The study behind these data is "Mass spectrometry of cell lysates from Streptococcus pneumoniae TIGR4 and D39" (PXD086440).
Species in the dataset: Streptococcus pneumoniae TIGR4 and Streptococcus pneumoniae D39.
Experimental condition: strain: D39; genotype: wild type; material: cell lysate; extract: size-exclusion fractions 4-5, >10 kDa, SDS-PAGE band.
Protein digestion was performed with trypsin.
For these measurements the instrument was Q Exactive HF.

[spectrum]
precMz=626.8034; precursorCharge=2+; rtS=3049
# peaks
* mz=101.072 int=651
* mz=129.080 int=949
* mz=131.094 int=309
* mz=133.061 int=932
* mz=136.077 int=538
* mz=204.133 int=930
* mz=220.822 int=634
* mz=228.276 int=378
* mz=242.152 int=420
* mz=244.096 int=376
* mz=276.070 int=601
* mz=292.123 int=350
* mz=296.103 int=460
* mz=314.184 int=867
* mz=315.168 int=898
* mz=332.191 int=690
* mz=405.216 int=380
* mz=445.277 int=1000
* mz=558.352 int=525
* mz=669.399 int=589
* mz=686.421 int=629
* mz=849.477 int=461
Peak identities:
m/z 204.13: y2 +GK
m/z 332.19: y3 +Q
m/z 445.28: y4 +I
m/z 558.35: y5 +I
m/z 686.42: y6 +Q
m/z 849.48: y7 +Y
m/z 244.10: b3 +GAD
m/z 315.17: y3-NH3
m/z 669.40: y6-NH3
m/z 101.07: a2
m/z 136.08: imm Y
Sequences that fit:
  GADC[+57.0215]YQIIQGK [0.99]
Modified residues: carbamidomethylation on C4 | Theoretical neutral mass: 1251.5918 Da | Mass error: +0.4 ppm | Bonds covered: 7 of 10 | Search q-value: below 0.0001 | Protein: UDP-N-acetylmuramoyl-L-alanyl-D-glutamate--L-lysine ligase (murE, Q04JL8) | Location: 456-466 | Organism: Streptococcus pneumoniae | Observed mass: 1251.592 Da